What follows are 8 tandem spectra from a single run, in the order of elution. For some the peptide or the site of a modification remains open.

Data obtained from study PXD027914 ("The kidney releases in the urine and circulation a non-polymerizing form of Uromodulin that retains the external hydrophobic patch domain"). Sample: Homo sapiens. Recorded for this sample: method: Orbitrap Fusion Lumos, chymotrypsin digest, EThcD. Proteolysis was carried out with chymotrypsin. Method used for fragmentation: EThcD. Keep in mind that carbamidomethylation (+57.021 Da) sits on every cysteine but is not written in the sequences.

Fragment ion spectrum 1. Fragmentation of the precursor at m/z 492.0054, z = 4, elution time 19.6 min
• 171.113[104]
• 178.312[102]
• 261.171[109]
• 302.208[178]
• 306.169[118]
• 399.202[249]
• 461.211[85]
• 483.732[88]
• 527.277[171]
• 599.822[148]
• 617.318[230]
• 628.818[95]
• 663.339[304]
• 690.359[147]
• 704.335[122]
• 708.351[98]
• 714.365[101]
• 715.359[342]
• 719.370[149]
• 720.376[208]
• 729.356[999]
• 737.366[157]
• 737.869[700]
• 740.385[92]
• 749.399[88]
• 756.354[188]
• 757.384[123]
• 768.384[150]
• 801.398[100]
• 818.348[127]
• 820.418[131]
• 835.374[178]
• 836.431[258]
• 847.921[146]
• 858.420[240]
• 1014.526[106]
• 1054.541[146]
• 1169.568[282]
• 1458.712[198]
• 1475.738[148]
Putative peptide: HPKM(ox)GPSFPSPKPGSERL
Conf.: tentative
Ion assignments:
• 171.113[104] [none]
• 178.312[102] [none]
• 261.171[109] [none]
• 302.208[178] [none]
• 306.169[118] [none]
• 399.202[249] [none]
• 461.211[85] [none]
• 483.732[88] [none]
• 527.277[171] [c4]
• 599.822[148] [z11++]
• 617.318[230] [none]
• 628.818[95] [none]
• 663.339[304] [none]
• 690.359[147] [none]
• 704.335[122] [none]
• 708.351[98] [none]
• 714.365[101] [none]
• 715.359[342] [none]
• 719.370[149] [none]
• 720.376[208] [z14++]
• 729.356[999] [none]
• 737.366[157] [none]
• 737.869[700] [none]
• 740.385[92] [none]
• 749.399[88] [none]
• 756.354[188] [none]
• 757.384[123] [none]
• 768.384[150] [c7]
• 801.398[100] [none]
• 818.348[127] [none]
• 820.418[131] [none]
• 835.374[178] [none]
• 836.431[258] [none]
• 847.921[146] [c16++]
• 858.420[240] [none]
• 1014.526[106] [none]
• 1054.541[146] [none]
• 1169.568[282] [none]
• 1458.712[198] [none]
• 1475.738[148] [none]

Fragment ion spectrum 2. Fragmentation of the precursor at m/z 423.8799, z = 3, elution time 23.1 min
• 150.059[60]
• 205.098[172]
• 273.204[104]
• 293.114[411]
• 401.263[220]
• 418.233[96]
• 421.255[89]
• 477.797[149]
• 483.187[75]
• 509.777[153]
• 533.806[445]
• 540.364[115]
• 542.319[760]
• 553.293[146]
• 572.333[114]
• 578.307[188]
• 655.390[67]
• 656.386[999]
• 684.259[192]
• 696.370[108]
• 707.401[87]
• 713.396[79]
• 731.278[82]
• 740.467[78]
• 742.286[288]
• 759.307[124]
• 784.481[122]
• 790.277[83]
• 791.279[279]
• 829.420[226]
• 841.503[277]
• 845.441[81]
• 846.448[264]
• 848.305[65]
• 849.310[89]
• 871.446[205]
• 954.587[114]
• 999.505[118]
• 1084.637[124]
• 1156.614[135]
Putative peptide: VGLPRDHPESY
Conf.: fairly confident
Ion assignments:
• 150.059[60] [none]
• 205.098[172] [none]
• 273.204[104] [none]
• 293.114[411] [none]
• 401.263[220] [none]
• 418.233[96] [none]
• 421.255[89] [none]
• 477.797[149] [none]
• 483.187[75] [none]
• 509.777[153] [c9++]
• 533.806[445] [none]
• 540.364[115] [c5]
• 542.319[760] [none]
• 553.293[146] [c10++]
• 572.333[114] [none]
• 578.307[188] [none]
• 655.390[67] [c6]
• 656.386[999] [none]
• 684.259[192] [none]
• 696.370[108] [none]
• 707.401[87] [none]
• 713.396[79] [none]
• 731.278[82] [z6]
• 740.467[78] [none]
• 742.286[288] [none]
• 759.307[124] [none]
• 784.481[122] [none]
• 790.277[83] [none]
• 791.279[279] [none]
• 829.420[226] [none]
• 841.503[277] [none]
• 845.441[81] [none]
• 846.448[264] [none]
• 848.305[65] [none]
• 849.310[89] [none]
• 871.446[205] [none]
• 954.587[114] [none]
• 999.505[118] [none]
• 1084.637[124] [none]
• 1156.614[135] [none]

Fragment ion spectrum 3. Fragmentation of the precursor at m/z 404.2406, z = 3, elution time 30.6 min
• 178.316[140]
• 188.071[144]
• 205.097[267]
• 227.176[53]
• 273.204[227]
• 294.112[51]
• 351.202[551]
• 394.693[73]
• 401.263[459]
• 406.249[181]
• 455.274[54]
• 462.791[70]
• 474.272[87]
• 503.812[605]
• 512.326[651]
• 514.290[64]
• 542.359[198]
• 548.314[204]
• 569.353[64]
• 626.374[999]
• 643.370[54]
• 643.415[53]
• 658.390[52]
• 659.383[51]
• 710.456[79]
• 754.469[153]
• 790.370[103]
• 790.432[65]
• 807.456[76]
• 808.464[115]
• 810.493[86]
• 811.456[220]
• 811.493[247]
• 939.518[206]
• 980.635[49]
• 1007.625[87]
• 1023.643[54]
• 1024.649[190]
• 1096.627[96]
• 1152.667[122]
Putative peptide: VRQAPGKGLVW
Conf.: confident
Ion assignments:
• 178.316[140] [none]
• 188.071[144] [none]
• 205.097[267] [y1]
• 227.176[53] [none]
• 273.204[227] [c2]
• 294.112[51] [none]
• 351.202[551] [none]
• 394.693[73] [none]
• 401.263[459] [c3]
• 406.249[181] [c8++]
• 455.274[54] [b4]
• 462.791[70] [c9++]
• 474.272[87] [y4]
• 503.812[605] [b10++]
• 512.326[651] [c10++]
• 514.290[64] [none]
• 542.359[198] [none]
• 548.314[204] [z10++]
• 569.353[64] [c5]
• 626.374[999] [c6]
• 643.370[54] [z6]
• 643.415[53] [none]
• 658.390[52] [none]
• 659.383[51] [y6]
• 710.456[79] [none]
• 754.469[153] [c7]
• 790.370[103] [none]
• 790.432[65] [none]
• 807.456[76] [none]
• 808.464[115] [none]
• 810.493[86] [none]
• 811.456[220] [z8]
• 811.493[247] [c8]
• 939.518[206] [z9]
• 980.635[49] [none]
• 1007.625[87] [none]
• 1023.643[54] [c10]
• 1024.649[190] [none]
• 1096.627[96] [z10+H]
• 1152.667[122] [none]

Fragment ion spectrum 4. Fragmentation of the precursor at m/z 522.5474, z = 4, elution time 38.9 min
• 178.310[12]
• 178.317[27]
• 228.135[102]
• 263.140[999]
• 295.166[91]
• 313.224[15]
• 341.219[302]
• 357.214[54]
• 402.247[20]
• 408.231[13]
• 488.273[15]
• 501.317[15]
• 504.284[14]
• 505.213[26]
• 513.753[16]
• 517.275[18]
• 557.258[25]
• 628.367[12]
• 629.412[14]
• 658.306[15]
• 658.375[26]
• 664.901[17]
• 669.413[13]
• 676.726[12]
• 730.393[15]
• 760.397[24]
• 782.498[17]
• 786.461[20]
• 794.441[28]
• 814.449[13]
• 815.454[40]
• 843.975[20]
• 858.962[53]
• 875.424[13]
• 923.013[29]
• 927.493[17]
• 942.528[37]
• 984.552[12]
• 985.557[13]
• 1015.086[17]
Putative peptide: DLRDDKDTIEKLKEKKL
Conf.: fairly confident
Ion assignments:
• 178.310[12] [none]
• 178.317[27] [none]
• 228.135[102] [none]
• 263.140[999] [none]
• 295.166[91] [none]
• 313.224[15] [none]
• 341.219[302] [none]
• 357.214[54] [none]
• 402.247[20] [c3]
• 408.231[13] [none]
• 488.273[15] [none]
• 501.317[15] [z4]
• 504.284[14] [none]
• 505.213[26] [none]
• 513.753[16] [none]
• 517.275[18] [c4]
• 557.258[25] [none]
• 628.367[12] [none]
• 629.412[14] [z5]
• 658.306[15] [none]
• 658.375[26] [c16+++]
• 664.901[17] [z11++]
• 669.413[13] [none]
• 676.726[12] [none]
• 730.393[15] [c12++]
• 760.397[24] [c6]
• 782.498[17] [none]
• 786.461[20] [z13++]
• 794.441[28] [c13++]
• 814.449[13] [none]
• 815.454[40] [none]
• 843.975[20] [z14++]
• 858.962[53] [c14++]
• 875.424[13] [c7]
• 923.013[29] [c15++]
• 927.493[17] [none]
• 942.528[37] [none]
• 984.552[12] [none]
• 985.557[13] [none]
• 1015.086[17] [none]

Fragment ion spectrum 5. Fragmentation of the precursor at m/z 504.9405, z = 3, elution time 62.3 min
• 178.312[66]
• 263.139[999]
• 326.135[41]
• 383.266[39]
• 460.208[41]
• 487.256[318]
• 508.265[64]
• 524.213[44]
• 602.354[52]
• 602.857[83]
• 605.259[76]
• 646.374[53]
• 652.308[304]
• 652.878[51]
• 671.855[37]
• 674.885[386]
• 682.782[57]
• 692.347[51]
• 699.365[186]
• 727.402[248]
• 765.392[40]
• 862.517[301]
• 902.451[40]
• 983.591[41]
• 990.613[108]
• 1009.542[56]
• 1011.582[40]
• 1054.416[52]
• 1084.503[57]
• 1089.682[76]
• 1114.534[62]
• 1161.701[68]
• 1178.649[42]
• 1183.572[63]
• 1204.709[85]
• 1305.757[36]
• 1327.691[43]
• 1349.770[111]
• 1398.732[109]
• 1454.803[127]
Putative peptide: VAIVDPHIKVDSGY
Conf.: confident
Ion assignments:
• 178.312[66] [none]
• 263.139[999] [none]
• 326.135[41] [y3]
• 383.266[39] [b4]
• 460.208[41] [none]
• 487.256[318] [none]
• 508.265[64] [y9++]
• 524.213[44] [z5]
• 602.354[52] [none]
• 602.857[83] [c11++]
• 605.259[76] [none]
• 646.374[53] [c12++]
• 652.308[304] [z6]
• 652.878[51] [none]
• 671.855[37] [y12++]
• 674.885[386] [c13++]
• 682.782[57] [none]
• 692.347[51] [none]
• 699.365[186] [z13++]
• 727.402[248] [none]
• 765.392[40] [z7]
• 862.517[301] [c8]
• 902.451[40] [z8]
• 983.591[41] [none]
• 990.613[108] [c9]
• 1009.542[56] [none]
• 1011.582[40] [none]
• 1054.416[52] [none]
• 1084.503[57] [none]
• 1089.682[76] [c10]
• 1114.534[62] [z10]
• 1161.701[68] [none]
• 1178.649[42] [none]
• 1183.572[63] [none]
• 1204.709[85] [c11]
• 1305.757[36] [none]
• 1327.691[43] [z12+H]
• 1349.770[111] [none]
• 1398.732[109] [z13+H]
• 1454.803[127] [none]

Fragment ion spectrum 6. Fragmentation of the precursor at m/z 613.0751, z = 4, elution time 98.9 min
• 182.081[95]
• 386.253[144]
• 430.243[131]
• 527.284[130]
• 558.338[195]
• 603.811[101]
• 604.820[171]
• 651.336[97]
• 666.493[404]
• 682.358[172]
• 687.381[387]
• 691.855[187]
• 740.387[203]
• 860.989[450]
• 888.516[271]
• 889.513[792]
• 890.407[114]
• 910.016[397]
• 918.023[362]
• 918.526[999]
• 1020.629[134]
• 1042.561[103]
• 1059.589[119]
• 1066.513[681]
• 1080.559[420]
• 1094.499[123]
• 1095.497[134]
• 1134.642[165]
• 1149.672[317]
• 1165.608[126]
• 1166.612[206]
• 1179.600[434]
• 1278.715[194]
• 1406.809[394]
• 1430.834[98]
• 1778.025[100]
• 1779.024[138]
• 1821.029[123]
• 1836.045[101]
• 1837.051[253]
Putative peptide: SVAITPDHLEPRLSIIATDHTY
Conf.: tentative
Ion assignments:
• 182.081[95] [y1]
• 386.253[144] [none]
• 430.243[131] [none]
• 527.284[130] [none]
• 558.338[195] [none]
• 603.811[101] [none]
• 604.820[171] [none]
• 651.336[97] [none]
• 666.493[404] [none]
• 682.358[172] [none]
• 687.381[387] [none]
• 691.855[187] [none]
• 740.387[203] [none]
• 860.989[450] [none]
• 888.516[271] [none]
• 889.513[792] [none]
• 890.407[114] [none]
• 910.016[397] [none]
• 918.023[362] [none]
• 918.526[999] [none]
• 1020.629[134] [none]
• 1042.561[103] [none]
• 1059.589[119] [none]
• 1066.513[681] [none]
• 1080.559[420] [c10]
• 1094.499[123] [none]
• 1095.497[134] [none]
• 1134.642[165] [none]
• 1149.672[317] [none]
• 1165.608[126] [none]
• 1166.612[206] [none]
• 1179.600[434] [none]
• 1278.715[194] [none]
• 1406.809[394] [none]
• 1430.834[98] [none]
• 1778.025[100] [none]
• 1779.024[138] [none]
• 1821.029[123] [none]
• 1836.045[101] [none]
• 1837.051[253] [none]

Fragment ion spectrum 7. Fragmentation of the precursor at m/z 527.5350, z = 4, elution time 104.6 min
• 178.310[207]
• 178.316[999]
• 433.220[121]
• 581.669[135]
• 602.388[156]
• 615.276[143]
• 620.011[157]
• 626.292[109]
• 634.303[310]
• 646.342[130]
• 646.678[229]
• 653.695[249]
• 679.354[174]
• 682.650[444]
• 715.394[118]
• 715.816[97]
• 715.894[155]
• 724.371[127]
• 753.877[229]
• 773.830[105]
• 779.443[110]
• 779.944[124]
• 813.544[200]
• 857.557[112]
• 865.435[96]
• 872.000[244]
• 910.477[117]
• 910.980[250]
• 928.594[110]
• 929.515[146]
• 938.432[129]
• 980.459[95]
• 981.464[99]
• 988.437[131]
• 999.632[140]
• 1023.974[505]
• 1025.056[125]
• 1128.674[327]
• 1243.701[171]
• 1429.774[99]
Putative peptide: AVTSILRVAAEDWKKGDTF
Conf.: confident
Ion assignments:
• 178.310[207] [none]
• 178.316[999] [none]
• 433.220[121] [z7++]
• 581.669[135] [c16+++]
• 602.388[156] [c6]
• 615.276[143] [none]
• 620.011[157] [c17+++]
• 626.292[109] [z11++]
• 634.303[310] [y11++]
• 646.342[130] [y17+++]
• 646.678[229] [y17+++ iso1]
• 653.695[249] [c18+++]
• 679.354[174] [z6]
• 682.650[444] [none]
• 715.394[118] [c13++]
• 715.816[97] [none]
• 715.894[155] [c13++ iso1]
• 724.371[127] [none]
• 753.877[229] [z13++]
• 773.830[105] [none]
• 779.443[110] [c14++]
• 779.944[124] [c14++ iso1]
• 813.544[200] [none]
• 857.557[112] [c8]
• 865.435[96] [z7]
• 872.000[244] [c16++]
• 910.477[117] [z16++]
• 910.980[250] [z16++ iso1]
• 928.594[110] [c9]
• 929.515[146] [c17++]
• 938.432[129] [none]
• 980.459[95] [z8]
• 981.464[99] [z8+H]
• 988.437[131] [none]
• 999.632[140] [c10]
• 1023.974[505] [none]
• 1025.056[125] [none]
• 1128.674[327] [c11]
• 1243.701[171] [c12]
• 1429.774[99] [c13]

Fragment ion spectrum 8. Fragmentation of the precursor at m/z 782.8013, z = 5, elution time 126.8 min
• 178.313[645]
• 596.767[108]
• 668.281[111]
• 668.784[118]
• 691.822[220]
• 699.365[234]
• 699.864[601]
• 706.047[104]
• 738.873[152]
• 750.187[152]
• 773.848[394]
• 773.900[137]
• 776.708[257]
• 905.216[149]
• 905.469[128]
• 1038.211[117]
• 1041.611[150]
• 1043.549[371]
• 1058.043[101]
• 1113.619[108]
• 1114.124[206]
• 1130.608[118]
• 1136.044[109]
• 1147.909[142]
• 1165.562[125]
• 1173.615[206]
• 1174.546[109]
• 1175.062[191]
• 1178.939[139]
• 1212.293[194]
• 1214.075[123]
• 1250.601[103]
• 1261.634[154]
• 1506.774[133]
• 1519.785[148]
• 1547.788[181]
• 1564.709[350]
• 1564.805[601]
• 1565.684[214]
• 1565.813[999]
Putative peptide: LFPPKPKDTLMISRTPEVTCVVVDVSHEDPEVQF
Conf.: tentative
Ion assignments:
• 178.313[645] [none]
• 596.767[108] [none]
• 668.281[111] [none]
• 668.784[118] [none]
• 691.822[220] [y12-H2O++]
• 699.365[234] [none]
• 699.864[601] [none]
• 706.047[104] [none]
• 738.873[152] [none]
• 750.187[152] [none]
• 773.848[394] [none]
• 773.900[137] [none]
• 776.708[257] [none]
• 905.216[149] [none]
• 905.469[128] [none]
• 1038.211[117] [none]
• 1041.611[150] [c9]
• 1043.549[371] [none]
• 1058.043[101] [none]
• 1113.619[108] [none]
• 1114.124[206] [none]
• 1130.608[118] [none]
• 1136.044[109] [none]
• 1147.909[142] [none]
• 1165.562[125] [none]
• 1173.615[206] [none]
• 1174.546[109] [none]
• 1175.062[191] [none]
• 1178.939[139] [c31+++]
• 1212.293[194] [none]
• 1214.075[123] [none]
• 1250.601[103] [none]
• 1261.634[154] [none]
• 1506.774[133] [none]
• 1519.785[148] [none]
• 1547.788[181] [none]
• 1564.709[350] [none]
• 1564.805[601] [none]
• 1565.684[214] [none]
• 1565.813[999] [none]